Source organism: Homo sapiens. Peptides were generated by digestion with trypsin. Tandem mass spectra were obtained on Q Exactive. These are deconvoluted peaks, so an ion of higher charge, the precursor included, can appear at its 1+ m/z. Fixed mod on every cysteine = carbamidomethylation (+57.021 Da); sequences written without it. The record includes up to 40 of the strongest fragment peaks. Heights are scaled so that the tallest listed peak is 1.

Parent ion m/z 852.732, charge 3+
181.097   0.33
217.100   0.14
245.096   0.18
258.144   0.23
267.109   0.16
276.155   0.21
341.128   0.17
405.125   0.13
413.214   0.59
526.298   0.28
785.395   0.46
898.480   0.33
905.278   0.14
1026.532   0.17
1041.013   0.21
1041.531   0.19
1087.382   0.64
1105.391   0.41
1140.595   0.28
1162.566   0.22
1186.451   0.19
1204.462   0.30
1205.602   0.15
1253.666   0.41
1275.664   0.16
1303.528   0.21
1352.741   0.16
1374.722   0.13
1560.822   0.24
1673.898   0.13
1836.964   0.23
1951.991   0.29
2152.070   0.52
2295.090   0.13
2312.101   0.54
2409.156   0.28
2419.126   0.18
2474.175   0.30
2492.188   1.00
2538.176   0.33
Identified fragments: nothing assigned
Top candidate: unidentified
Measured neutral mass: 2555.174 Da